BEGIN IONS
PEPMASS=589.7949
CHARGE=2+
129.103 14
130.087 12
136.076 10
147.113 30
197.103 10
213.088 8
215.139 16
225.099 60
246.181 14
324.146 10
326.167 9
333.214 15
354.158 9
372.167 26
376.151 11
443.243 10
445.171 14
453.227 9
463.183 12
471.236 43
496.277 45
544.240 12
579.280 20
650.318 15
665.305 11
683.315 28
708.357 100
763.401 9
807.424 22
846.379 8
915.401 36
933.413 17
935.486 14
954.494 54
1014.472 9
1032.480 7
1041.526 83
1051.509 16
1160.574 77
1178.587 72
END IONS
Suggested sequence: HSFVPDYSVK
How sure: near certain, 99%
Modifications: none; Formula: C55H79N13O16; Precursor mass error: -1.3 ppm; Bonds covered: 8 of 9; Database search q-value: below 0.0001; Neutral mass: 1177.575 Da; Order not shown by the fragments: P5-D6
Ion assignments: [(129.103, "y1-H2O"), (130.087, "y1-NH3"), (136.076, "imm. Y"), (147.113, "y1"), (197.103, "a2"), (213.088, "internal PD"), (225.099, "b2"), (246.181, "y2"), (333.214, "y3"), (354.158, "b3-H2O"), (372.167, "b3"), (376.151, "internal PDY"), (443.243, "a4"), (453.227, "b4-H2O"), (463.183, "internal PDYS"), (471.236, "b4"), (496.277, "y4"), (665.305, "b6-H2O"), (683.315, "b6"), (708.357, "y6"), (807.424, "y7"), (846.379, "b7"), (915.401, "b8-H2O"), (933.413, "b8"), (954.494, "y8"), (1014.472, "b9-H2O"), (1032.480, "b9"), (1041.526, "y9"), (1178.587, "prec")]

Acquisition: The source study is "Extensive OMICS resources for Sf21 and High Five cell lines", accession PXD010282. The study covers Spodoptera frugiperda and Trichoplusia ni. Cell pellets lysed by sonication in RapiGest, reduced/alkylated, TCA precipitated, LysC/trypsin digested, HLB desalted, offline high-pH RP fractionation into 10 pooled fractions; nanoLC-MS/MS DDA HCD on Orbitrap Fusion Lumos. Sample conditions: strain: High Five; material: cells; extract: tryptic peptides, high pH reversed-phase prefractionated; method: MaxQuant Andromeda peak list, HCD FTMS. The protease used was trypsin. These are deconvoluted peaks, so an ion of higher charge, the precursor included, can appear at its 1+ m/z.